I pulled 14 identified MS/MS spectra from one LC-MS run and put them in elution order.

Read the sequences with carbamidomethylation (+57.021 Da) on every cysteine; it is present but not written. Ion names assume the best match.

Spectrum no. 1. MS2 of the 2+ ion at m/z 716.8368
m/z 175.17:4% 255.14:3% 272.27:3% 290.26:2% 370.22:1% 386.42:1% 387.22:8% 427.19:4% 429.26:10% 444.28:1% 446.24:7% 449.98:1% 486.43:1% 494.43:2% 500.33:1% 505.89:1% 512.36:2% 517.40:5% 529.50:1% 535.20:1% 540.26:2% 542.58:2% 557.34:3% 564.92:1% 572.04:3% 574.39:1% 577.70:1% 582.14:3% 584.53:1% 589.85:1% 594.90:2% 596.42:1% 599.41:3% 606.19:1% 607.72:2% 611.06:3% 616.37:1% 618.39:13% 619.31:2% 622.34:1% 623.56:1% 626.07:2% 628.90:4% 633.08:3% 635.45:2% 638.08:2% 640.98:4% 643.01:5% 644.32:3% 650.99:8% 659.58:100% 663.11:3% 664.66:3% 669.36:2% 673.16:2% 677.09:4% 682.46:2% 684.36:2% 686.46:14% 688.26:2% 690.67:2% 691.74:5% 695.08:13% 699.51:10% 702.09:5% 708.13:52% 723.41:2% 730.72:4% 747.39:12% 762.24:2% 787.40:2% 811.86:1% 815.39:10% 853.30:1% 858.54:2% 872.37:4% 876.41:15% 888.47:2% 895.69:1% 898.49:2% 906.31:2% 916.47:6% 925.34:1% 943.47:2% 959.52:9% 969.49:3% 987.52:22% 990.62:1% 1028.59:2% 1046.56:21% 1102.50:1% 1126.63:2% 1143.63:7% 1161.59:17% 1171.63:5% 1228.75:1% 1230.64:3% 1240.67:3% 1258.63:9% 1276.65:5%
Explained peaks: 175.17: y1; 446.24: y4; 517.40: y5; 618.39: y6; 747.39: y7; 876.41: y8; 1046.56: y10; 1161.59: y11; 659.58: y12++; 272.27: b2; 387.22: b3; 557.34: b5; 686.46: b6; 815.39: b7; 916.47: b8; 987.52: b9; 1171.63: b11; 1258.63: b12; 429.26: y4-NH3; 858.54: y8-H2O; 1028.59: y10-H2O; 255.14: b2-NH3; 427.19: b4-NH3; 969.49: b9-H2O; 1240.67: b12-H2O; 787.40: a7; 959.52: a9; 1230.64: a12; 708.13: precursor-H2O++; 619.31: y6 13C
Assignment: DRDGIEETAPSSR
Match confidence: high
Other contenders: nothing close
Elemental formula: C56H93N19O25 | Monoisotopic mass: 1431.6590 Da

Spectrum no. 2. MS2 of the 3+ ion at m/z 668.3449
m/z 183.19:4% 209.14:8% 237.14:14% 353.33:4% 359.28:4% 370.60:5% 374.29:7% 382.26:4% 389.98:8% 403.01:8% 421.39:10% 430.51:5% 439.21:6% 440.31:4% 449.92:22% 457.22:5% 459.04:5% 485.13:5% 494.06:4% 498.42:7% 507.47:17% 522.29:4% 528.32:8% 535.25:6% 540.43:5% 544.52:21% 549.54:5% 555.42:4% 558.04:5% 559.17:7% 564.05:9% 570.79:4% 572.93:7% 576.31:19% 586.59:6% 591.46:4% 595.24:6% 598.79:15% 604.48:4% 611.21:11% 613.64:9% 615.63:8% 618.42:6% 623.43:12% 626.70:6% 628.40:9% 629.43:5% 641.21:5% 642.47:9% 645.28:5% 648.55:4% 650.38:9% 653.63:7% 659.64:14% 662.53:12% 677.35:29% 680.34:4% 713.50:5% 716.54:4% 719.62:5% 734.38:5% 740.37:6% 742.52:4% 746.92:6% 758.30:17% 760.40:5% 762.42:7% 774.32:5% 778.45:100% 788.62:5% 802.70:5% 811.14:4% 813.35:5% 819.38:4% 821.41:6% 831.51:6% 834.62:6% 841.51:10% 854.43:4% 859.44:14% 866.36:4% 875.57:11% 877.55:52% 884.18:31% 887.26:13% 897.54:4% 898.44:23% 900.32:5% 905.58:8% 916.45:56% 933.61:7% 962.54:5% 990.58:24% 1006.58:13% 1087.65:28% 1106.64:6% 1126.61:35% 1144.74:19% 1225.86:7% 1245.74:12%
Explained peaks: 374.29: y3; 576.31: y5; 677.35: y6; 778.45: y7; 877.55: y8; 990.58: y9; 1087.65: y10; 544.52: y10++; 1144.74: y11; 572.93: y11++; 1245.74: y12; 623.43: y12++; 884.18: y17++; 933.61: y18++; 237.14: b2; 457.22: b4; 528.32: b5; 758.30: b7; 859.44: b8; 916.45: b9; 507.47: b10++; 1126.61: b11; 613.64: b12++; 760.40: y7-H2O; 740.37: b7-H2O; 841.51: b8-H2O; 898.44: b9-H2O; 449.92: b9-H2O++; 209.14: a2; 564.05: b11++ or y11-H2O++; 662.53: precursor-H2O+++
Assignment: HVYGATETGPLVTTSDAKR
Match confidence: high
Other contenders: nothing close
Elemental formula: C86H139N25O30 | Monoisotopic mass: 2002.0120 Da

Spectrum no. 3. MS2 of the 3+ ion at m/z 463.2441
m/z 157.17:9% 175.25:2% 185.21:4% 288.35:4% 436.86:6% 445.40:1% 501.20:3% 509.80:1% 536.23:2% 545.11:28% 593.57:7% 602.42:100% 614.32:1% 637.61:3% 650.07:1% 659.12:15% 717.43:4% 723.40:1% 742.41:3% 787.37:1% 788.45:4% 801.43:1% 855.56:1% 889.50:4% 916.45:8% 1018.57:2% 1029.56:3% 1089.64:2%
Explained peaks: 175.25: y1; 288.35: y2; 436.86: y7++; 501.20: y8++; 545.11: y9++; 602.42: y10++; 659.12: y11++; 185.21: b2; 742.41: y6-NH3; 593.57: y10-H2O++; 157.17: a2 or y1-H2O
Assignment: ALDSELRGEELR
Match confidence: high
Other contenders: nothing close
Elemental formula: C57H98N18O22 | Monoisotopic mass: 1386.7103 Da

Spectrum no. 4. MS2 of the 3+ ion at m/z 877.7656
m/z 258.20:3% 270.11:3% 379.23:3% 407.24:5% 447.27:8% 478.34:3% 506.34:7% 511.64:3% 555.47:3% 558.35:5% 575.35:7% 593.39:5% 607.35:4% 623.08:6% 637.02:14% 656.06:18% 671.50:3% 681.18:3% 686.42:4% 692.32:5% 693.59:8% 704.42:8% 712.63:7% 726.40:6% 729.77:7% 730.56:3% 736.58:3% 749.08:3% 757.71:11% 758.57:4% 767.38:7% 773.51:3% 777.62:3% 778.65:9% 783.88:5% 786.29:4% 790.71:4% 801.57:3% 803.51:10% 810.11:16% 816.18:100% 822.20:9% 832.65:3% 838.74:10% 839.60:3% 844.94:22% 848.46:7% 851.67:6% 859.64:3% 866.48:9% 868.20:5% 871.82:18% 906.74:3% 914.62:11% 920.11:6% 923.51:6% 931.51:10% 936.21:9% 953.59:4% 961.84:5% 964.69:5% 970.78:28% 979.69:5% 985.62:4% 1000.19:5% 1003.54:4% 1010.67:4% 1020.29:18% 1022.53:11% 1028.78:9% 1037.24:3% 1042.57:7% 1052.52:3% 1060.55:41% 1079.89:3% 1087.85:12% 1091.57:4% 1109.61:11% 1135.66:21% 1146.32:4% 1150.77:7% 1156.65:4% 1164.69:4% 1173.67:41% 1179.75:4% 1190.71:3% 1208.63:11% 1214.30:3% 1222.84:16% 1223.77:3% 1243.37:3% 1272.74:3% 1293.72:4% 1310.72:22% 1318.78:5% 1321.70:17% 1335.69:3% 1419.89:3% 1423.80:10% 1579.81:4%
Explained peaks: 447.27: y4; 704.42: y6; 803.51: y7; 931.51: y8; 1060.55: y9; 1173.67: y10; 1310.72: y11; 656.06: y11++; 1423.80: y12; 712.63: y12++; 1579.81: y14; 920.11: y16++; 970.78: y17++; 1146.32: y20++; 816.18: y22+++; 844.94: y23+++; 593.39: b6; 692.32: b7; 953.59: b9; 1052.52: b10; 1109.61: b11; 1208.63: b12; 1321.70: b13; 964.69: b18++; 258.20: y2-H2O; 558.35: y5-NH3; 1042.57: y9-H2O; 1156.65: y10-NH3; 1091.57: b11-H2O; 1020.29: y18++ or b19-H2O++; 871.82: precursor-H2O+++
Assignment: VSPGDHVTCVGVLHIEQVEQGNEK
Match confidence: high
Other contenders: nothing close
Elemental formula: C111H179N33O39S | Monoisotopic mass: 2630.2759 Da

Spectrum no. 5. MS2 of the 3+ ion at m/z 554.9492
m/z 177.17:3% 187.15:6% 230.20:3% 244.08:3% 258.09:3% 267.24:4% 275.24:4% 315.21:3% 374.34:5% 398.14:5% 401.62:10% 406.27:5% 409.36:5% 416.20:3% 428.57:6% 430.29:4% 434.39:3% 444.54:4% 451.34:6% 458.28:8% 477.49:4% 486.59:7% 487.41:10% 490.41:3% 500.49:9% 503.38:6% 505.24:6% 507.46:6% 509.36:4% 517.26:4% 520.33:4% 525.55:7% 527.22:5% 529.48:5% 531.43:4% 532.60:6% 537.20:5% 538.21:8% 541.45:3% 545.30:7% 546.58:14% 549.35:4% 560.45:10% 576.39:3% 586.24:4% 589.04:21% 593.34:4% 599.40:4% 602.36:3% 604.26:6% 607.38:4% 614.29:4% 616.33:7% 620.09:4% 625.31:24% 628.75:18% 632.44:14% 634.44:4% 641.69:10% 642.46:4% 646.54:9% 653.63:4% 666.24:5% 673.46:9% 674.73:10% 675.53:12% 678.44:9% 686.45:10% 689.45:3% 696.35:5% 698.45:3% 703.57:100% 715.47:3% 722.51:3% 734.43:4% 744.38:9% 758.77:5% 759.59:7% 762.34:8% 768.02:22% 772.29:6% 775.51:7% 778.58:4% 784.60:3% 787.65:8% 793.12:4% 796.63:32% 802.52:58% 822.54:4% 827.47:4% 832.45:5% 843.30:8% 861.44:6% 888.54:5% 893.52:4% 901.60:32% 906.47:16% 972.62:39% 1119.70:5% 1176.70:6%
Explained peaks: 275.24: y2; 374.34: y3; 503.38: y4; 632.44: y5; 802.52: y7; 901.60: y8; 451.34: y8++; 972.62: y9; 1119.70: y10; 560.45: y10++; 1176.70: y11; 589.04: y11++; 646.54: y12++; 674.73: y13++; 768.02: y15++; 796.63: y16++; 258.09: b3; 315.21: b4; 762.34: b9; 861.44: b10; 686.45: y6-NH3; 744.38: b9-H2O; 230.20: a3; 703.57: y14++ or y6
Assignment: AGEGGDGFAVVAEEVKK
Match confidence: high
Other contenders: nothing close
Elemental formula: C72H115N19O26 | Monoisotopic mass: 1661.8261 Da

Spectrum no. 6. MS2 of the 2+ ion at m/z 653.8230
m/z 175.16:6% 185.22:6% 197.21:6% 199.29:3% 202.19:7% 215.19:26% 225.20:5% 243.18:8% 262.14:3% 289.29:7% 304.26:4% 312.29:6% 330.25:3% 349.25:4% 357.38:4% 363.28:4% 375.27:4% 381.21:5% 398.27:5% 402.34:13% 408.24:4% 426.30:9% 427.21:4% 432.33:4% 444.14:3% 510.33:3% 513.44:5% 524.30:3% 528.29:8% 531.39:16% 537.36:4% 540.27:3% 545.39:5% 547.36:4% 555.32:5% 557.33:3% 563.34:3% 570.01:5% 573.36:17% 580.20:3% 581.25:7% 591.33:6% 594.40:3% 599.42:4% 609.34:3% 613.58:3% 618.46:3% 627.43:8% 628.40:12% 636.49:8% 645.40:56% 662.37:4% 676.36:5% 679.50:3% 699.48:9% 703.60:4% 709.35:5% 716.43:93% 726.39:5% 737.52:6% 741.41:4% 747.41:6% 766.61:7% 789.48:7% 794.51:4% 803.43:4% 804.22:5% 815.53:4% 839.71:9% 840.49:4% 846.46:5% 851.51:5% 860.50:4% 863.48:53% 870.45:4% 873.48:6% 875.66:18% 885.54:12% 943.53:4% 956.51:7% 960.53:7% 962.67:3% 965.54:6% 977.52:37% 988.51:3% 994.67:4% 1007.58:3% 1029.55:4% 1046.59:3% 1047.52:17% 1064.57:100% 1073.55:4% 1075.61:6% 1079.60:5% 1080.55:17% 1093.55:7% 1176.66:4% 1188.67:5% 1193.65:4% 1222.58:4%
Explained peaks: 175.16: y1; 289.29: y2; 402.34: y3; 531.39: y4; 645.40: y5; 716.43: y6; 863.48: y7; 977.52: y8; 1064.57: y9; 243.18: b2; 330.25: b3; 591.33: b5; 662.37: b6; 627.43: y5-H2O; 628.40: y5-NH3; 699.48: y6-NH3; 846.46: y7-NH3; 960.53: y8-NH3; 1046.59: y9-H2O; 1047.52: y9-NH3; 225.20: b2-H2O; 312.29: b3-H2O; 426.30: b4-H2O; 573.36: b5-H2O; 215.19: a2
Assignment: ELSNFANELNR
Match confidence: high
Other contenders: nothing close
Elemental formula: C55H87N17O20 | Monoisotopic mass: 1305.6313 Da

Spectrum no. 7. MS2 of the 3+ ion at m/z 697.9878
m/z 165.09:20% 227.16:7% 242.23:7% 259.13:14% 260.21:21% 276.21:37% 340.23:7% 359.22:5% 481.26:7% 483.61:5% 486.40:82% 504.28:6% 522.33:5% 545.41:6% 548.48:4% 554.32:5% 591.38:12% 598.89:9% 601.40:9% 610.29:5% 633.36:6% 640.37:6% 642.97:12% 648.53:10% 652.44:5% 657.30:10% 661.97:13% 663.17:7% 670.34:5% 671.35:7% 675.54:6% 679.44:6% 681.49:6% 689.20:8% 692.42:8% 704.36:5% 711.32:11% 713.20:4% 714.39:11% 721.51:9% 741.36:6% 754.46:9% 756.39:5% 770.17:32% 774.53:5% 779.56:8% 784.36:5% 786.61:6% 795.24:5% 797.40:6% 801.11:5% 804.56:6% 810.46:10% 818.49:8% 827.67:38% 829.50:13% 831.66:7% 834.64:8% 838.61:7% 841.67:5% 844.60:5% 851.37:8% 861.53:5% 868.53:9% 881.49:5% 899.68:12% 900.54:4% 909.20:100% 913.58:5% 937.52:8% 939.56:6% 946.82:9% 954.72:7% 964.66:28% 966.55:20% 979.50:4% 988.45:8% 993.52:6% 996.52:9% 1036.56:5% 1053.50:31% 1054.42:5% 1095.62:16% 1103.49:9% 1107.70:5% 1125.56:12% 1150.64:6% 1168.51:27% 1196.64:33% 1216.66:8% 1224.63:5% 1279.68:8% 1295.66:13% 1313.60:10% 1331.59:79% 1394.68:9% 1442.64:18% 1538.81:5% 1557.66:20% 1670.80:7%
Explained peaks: 260.21: y2; 486.40: y4; 601.40: y5; 714.39: y6; 829.50: y7; 966.55: y8; 1095.62: y9; 548.48: y9++; 1196.64: y10; 598.89: y10++; 1295.66: y11; 648.53: y11++; 741.36: y13++; 1538.81: y14; 770.17: y14++; 827.67: y15++; 909.20: y16++; 276.21: b2; 554.32: b4; 797.40: b7; 242.23: y2-H2O; 818.49: y15-H2O++; 259.13: b2-NH3; 979.50: b9-H2O; 868.53: a8; 964.66: b17-H2O++ or y17-NH3++; 692.42: precursor-H2O+++
Assignment: FQYDGGEVTEHDLDPEIK
Match confidence: high
Other contenders: nothing close
Elemental formula: C92H134N22O34 | Monoisotopic mass: 2090.9433 Da

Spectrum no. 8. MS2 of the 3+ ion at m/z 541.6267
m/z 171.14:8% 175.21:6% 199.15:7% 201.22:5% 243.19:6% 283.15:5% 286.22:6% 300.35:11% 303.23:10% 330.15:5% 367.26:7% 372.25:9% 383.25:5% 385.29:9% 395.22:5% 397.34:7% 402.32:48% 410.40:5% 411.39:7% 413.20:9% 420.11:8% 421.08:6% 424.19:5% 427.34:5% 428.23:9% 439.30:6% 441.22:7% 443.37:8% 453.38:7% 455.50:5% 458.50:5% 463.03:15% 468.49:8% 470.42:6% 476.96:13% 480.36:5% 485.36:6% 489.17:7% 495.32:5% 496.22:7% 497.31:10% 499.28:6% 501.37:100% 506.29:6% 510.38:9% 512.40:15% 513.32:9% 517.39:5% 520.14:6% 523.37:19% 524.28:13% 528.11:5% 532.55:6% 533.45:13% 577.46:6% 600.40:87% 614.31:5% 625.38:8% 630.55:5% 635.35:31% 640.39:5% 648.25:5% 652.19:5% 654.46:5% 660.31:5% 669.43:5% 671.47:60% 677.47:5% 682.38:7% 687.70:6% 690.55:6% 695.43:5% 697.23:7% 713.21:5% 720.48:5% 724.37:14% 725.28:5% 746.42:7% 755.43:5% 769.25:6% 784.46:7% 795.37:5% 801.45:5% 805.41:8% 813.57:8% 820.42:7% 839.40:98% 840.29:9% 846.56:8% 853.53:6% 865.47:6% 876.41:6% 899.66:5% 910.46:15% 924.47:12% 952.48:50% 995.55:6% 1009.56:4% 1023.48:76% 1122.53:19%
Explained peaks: 175.21: y1; 303.23: y2; 402.32: y3; 501.37: y4; 600.40: y5; 671.47: y6; 784.46: y7; 899.66: y8; 439.30: b4; 510.38: b5; 625.38: b6; 724.37: b7; 839.40: b8; 420.11: b8++; 952.48: b9; 476.96: b9++; 1023.48: b10; 512.40: b10++; 1122.53: b11; 286.22: y2-NH3; 385.29: y3-NH3; 654.46: y6-NH3; 725.28: b7 13C; 840.29: b8 13C
Assignment: GFPHADVDIAVVVQR
Match confidence: high
Other contenders: nothing close
Elemental formula: C73H115N21O21 | Monoisotopic mass: 1621.8576 Da

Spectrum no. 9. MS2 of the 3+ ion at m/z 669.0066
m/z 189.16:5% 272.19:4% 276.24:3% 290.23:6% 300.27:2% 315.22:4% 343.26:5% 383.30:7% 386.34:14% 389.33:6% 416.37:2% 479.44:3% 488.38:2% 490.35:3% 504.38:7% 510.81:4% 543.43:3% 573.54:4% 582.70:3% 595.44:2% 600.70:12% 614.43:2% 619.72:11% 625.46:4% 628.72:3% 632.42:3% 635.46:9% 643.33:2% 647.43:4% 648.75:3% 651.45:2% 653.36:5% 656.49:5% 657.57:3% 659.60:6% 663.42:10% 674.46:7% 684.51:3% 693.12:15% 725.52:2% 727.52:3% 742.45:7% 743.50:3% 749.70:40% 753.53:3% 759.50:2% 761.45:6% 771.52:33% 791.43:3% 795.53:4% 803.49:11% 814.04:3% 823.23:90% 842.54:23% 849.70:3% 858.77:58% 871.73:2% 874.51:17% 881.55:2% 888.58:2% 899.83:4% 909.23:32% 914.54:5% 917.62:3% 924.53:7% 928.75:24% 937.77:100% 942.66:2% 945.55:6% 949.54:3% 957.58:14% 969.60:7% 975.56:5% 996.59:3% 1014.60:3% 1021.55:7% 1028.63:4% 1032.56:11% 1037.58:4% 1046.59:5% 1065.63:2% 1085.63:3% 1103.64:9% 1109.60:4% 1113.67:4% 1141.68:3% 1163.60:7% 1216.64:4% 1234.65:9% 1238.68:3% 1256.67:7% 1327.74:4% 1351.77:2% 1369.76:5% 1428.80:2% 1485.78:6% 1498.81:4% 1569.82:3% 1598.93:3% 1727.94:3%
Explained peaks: 276.24: y2; 389.33: y3; 504.38: y4; 674.46: y6; 771.52: y7; 386.34: y7++; 842.54: y8; 957.58: y9; 479.44: y9++; 1113.67: y11; 635.46: y12++; 693.12: y13++; 749.70: y14++; 823.23: y15++; 858.77: y16++; 909.23: y17++; 937.77: y18++; 189.16: b2; 290.23: b3; 949.54: b9; 1163.60: b11; 1234.65: b12; 656.49: y6-H2O; 753.53: y7-H2O; 928.75: y18-H2O++; 272.19: b3-H2O; 343.26: b4-H2O; 490.35: b5-H2O; 874.51: b8-H2O; 1216.64: b12-H2O; 600.70: y17-H2O+++ or y17-NH3+++; 619.72: y18-H2O+++ or y18-NH3+++; 663.42: precursor-H2O+++; 657.57: y6-H2O 13C
Assignment: MGTAFLDRGVDAPGIDLEK
Match confidence: high
Other contenders: nothing close
Elemental formula: C87H141N23O29S | Monoisotopic mass: 2003.9986 Da

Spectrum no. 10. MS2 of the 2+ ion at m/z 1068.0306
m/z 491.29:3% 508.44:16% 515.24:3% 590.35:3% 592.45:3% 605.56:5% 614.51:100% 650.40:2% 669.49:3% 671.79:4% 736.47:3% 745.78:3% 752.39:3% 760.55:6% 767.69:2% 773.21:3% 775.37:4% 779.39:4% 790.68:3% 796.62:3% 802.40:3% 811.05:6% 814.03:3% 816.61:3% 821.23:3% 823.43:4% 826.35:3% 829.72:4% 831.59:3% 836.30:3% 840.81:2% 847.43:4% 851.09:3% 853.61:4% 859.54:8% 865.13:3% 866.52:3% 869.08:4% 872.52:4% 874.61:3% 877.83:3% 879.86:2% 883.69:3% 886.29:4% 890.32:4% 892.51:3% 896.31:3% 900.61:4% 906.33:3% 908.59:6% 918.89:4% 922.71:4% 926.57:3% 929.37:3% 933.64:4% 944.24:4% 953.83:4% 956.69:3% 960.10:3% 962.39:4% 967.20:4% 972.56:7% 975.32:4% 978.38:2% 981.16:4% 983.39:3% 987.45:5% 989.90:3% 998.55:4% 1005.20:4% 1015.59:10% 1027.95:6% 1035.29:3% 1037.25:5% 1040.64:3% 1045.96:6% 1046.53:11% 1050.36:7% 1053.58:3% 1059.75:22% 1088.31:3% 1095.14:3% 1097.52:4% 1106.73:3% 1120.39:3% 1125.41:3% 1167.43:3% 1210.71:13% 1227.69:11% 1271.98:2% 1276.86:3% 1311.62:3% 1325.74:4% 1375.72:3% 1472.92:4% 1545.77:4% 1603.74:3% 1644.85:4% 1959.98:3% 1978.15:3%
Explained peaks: 491.29: y5; 590.35: y6; 760.55: y8; 859.54: y9; 1015.59: y10; 508.44: y10++; 1227.69: y12; 614.51: y12++; 515.24: b5; 908.59: b8; 1120.39: b10; 1375.72: b12; 1545.77: b14; 1644.85: b15; 1210.71: y12-NH3; 1325.74: y13-NH3; 1959.98: y18-NH3; 775.37: b7-H2O; 890.32: b8-H2O; 987.45: b9-H2O
Assignment: GTLNEMFDPDRVAVVGATSR
Match confidence: high
Other contenders: nothing close
Elemental formula: C90H147N27O31S | Monoisotopic mass: 2134.0477 Da

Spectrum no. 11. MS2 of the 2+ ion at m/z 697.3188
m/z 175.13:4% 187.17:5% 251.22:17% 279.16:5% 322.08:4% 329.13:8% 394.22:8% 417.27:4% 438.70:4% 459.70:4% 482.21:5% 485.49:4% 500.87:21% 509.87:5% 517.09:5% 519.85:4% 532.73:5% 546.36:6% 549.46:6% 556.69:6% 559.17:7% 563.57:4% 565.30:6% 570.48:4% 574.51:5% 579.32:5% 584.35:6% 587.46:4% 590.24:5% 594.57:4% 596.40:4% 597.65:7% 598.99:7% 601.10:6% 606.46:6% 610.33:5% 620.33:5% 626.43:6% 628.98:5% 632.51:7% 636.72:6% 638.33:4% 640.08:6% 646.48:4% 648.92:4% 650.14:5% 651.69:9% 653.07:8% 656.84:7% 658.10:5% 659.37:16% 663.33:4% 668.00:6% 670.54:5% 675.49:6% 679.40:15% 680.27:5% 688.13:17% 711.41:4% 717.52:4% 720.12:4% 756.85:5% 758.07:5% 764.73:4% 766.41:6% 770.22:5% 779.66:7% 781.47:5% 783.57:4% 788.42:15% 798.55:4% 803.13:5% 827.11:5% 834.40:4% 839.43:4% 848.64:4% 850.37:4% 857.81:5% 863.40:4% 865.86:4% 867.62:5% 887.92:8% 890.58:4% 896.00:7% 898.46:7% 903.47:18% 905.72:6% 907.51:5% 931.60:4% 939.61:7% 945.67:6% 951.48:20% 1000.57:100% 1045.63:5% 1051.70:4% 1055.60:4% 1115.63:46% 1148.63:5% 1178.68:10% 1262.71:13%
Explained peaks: 175.13: y1; 417.27: y3; 546.36: y4; 659.37: y5; 788.42: y6; 903.47: y7; 1000.57: y8; 500.87: y8++; 1115.63: y9; 1262.71: y10; 279.16: b2; 394.22: b3; 251.22: a2; 688.13: precursor-H2O++
Assignment: MFDPDELEEIR
Match confidence: high
Other contenders: nothing close
Elemental formula: C60H92N14O22S | Monoisotopic mass: 1392.6231 Da

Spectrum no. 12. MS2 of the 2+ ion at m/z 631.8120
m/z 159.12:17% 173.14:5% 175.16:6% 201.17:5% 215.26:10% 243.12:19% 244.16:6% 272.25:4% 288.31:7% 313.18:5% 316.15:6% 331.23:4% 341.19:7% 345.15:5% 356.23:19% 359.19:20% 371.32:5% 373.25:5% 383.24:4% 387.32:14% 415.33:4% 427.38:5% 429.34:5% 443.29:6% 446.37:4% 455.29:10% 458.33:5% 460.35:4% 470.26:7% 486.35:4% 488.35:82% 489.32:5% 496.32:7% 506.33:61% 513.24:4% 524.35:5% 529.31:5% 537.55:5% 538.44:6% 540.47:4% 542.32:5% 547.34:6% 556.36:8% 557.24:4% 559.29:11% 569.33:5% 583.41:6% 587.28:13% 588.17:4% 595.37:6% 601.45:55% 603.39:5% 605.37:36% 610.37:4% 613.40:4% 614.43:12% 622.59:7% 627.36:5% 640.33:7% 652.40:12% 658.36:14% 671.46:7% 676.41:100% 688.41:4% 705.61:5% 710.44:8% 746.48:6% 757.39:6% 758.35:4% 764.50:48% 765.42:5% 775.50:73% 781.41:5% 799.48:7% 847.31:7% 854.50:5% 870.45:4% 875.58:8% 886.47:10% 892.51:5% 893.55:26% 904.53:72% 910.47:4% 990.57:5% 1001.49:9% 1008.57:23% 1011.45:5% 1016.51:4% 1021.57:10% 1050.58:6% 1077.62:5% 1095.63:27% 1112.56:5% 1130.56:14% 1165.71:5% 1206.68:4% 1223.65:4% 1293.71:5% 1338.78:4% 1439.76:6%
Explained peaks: 175.16: y1; 506.33: y4; 605.37: y5; 676.41: y6; 775.50: y7; 904.53: y8; 173.14: b2; 359.19: b3; 587.28: b5; 658.36: b6; 757.39: b7; 854.50: b8; 886.47: y8-H2O; 1130.56: y10-NH3; 341.19: b3-H2O; 470.26: b4-H2O; 569.33: b5-H2O; 640.33: b6-H2O; 331.23: a3; 559.29: a5; 488.35: b4 or y4-H2O; 159.12: W immonium; 588.17: b5 13C
Assignment: DGWEVAVPSFR
Match confidence: high
Other contenders: nothing close
Elemental formula: C58H83N15O17 | Monoisotopic mass: 1261.6091 Da

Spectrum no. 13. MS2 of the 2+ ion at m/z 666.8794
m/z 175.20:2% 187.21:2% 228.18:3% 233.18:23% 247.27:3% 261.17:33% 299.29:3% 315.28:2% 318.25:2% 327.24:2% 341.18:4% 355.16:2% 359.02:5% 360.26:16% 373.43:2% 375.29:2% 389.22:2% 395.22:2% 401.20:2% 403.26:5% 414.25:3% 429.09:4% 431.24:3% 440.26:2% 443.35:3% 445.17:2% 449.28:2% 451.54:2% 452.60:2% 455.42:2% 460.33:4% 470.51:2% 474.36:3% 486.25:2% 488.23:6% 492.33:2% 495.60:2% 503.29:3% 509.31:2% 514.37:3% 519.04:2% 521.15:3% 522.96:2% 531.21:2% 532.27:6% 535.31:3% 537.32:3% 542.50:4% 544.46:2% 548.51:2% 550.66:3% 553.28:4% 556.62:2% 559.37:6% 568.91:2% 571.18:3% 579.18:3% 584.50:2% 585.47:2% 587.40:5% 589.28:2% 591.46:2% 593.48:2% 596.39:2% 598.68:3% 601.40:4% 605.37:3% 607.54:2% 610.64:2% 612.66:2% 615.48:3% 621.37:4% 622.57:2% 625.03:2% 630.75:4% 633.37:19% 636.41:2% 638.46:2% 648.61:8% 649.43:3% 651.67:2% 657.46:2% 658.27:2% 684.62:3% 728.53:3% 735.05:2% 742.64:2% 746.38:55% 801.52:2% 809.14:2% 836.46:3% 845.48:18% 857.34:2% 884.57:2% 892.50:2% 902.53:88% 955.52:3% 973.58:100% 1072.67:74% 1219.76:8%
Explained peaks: 175.20: y1; 532.27: y4; 633.37: y5; 746.38: y6; 845.48: y7; 902.53: y8; 973.58: y9; 1072.67: y10; 1219.76: y11; 261.17: b2; 360.26: b3; 431.24: b4; 488.23: b5; 587.40: b6; 801.52: b8; 514.37: y4-H2O; 884.57: y8-H2O; 955.52: y9-H2O; 233.18: a2; 460.33: a5; 559.37: a6
Assignment: LFVAGVLTEVER
Match confidence: high
Other contenders: nothing close
Elemental formula: C61H101N15O18 | Monoisotopic mass: 1331.7449 Da

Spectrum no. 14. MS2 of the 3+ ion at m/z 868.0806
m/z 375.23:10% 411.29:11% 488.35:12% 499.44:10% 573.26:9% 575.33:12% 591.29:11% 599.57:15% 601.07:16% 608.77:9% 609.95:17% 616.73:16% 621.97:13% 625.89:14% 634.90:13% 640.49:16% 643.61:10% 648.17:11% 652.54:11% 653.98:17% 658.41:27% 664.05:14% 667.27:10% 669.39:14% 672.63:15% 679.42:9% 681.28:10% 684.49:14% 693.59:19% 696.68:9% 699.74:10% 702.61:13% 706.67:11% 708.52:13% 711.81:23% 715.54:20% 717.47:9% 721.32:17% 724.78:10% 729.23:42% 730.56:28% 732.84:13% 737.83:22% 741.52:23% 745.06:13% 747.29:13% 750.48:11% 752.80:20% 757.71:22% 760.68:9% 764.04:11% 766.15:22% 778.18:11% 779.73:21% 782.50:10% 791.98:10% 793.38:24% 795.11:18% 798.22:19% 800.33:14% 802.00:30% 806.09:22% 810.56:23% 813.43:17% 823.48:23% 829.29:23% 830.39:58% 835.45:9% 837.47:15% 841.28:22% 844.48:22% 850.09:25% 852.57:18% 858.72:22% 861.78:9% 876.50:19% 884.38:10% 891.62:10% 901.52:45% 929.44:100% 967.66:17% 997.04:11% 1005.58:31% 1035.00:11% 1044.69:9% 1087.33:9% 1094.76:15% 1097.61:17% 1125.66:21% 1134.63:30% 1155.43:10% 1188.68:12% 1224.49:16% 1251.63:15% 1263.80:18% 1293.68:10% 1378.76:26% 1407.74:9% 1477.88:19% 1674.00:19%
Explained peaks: 375.23: y3; 488.35: y4; 658.41: y6; 876.50: y8; 1005.58: y9; 1134.63: y10; 1263.80: y11; 1378.76: y12; 837.47: y15++; 573.26: b5; 830.39: b8; 929.44: b9; 901.52: a9
Assignment: RDDADAEGVPVVDEEEFAGLLAER
Match confidence: high
Other contenders: nothing close
Elemental formula: C110H172N30O43 | Monoisotopic mass: 2601.2195 Da

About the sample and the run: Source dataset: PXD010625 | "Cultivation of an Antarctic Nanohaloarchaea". Recorded for this sample: run type: fraction series; organism: Candidatus Nanohaloarchaeum antarcticus with Halorubrum lacusprofundi (enrichment co-culture); material: cells (whole cell protein extract); extract: SDS-PAGE gel slice, in-gel trypsin digest; fraction: gel slice 95-175 kDa. For digestion, trypsin was used. The instrument was Orbitrap Fusion Lumos. MS2 resolution: low (0.5 m/z tolerance).